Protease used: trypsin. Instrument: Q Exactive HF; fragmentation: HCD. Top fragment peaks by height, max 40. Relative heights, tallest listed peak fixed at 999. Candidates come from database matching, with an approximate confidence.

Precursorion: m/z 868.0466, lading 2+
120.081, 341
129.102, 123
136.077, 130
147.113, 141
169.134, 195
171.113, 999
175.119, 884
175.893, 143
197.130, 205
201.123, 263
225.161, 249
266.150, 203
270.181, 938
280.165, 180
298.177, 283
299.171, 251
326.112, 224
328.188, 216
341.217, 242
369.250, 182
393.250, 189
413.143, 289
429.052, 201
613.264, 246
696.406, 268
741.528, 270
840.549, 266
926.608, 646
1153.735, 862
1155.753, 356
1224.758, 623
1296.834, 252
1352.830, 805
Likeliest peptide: VAVLGAAGGIGQALALLLK (almost certain)
Modified residues: none | Calculated mass: 1734.0767 Da | Precursor error: +1.1 ppm | Cleavages seen: 9 of 18 | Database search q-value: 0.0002 | Precursor neutral mass: 1734.079 Da | Order not shown by the fragments: V1-A2, G5-A6, G11-Q12, A13-L18
Assigned peaks: 147.113 [y1] | 741.528 [y7] | 926.608 [y9] | 1153.735 [y12] | 1224.758 [y13] | 1352.830 [y15] | 171.113 [b2] | 270.181 [b3] | 696.406 [b9] | 129.102 [y1-H2O] | 299.171 [internal-IGQ] | 341.217 [internal-AVLG] | 369.250 [internal-ALAL]